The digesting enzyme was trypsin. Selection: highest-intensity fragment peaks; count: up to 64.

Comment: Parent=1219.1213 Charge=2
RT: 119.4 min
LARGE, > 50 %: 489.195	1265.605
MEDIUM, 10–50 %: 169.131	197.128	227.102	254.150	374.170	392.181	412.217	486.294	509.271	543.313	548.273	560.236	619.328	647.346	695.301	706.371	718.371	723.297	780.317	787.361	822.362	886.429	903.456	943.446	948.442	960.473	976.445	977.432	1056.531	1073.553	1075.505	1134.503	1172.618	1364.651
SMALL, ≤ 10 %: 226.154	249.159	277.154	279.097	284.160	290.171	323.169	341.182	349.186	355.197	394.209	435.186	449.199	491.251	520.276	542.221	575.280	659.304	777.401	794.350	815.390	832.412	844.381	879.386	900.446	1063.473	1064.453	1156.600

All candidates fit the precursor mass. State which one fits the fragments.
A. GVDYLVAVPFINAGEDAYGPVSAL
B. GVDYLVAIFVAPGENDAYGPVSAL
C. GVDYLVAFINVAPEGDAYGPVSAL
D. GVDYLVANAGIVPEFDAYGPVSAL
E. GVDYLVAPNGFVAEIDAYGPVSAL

It's D: GVDYLVANAGIVPEFDAYGPVSAL. Tally of matched b and y ions: 9 for A, 9 for B, 9 for C, 16 for D and 9 for E.

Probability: 99%
Peaks accounted for: y12 at 1265.605, internal PEFD at 489.195, y6 at 543.313, internal PEFDAY at 723.297, y5 at 486.294, b5 at 548.273, internal PEFDA at 560.236, b10-17 at 943.446, internal VP-28 at 169.131, b9-17 at 886.429, b11-17 at 1056.531, b6 at 647.346, b11 at 1073.553, b9 at 903.456, y7 at 706.371, b12 at 1172.618, b7 at 718.371, y13 at 1364.651, b10 at 960.473, internal PEF at 374.170, internal DYL at 392.181, internal PE at 227.102, internal GPV at 254.150, internal VP at 197.128, internal PVS at 284.160, b8-17 at 815.390, internal YL at 277.154, y3 at 290.171, internal PVSA at 355.197, internal DY at 279.097, internal YL-28 at 249.159, internal VDYL at 491.251, a5 at 520.276, y8 at 777.401, internal GPVS at 341.182, b4 at 435.186, b8 at 832.412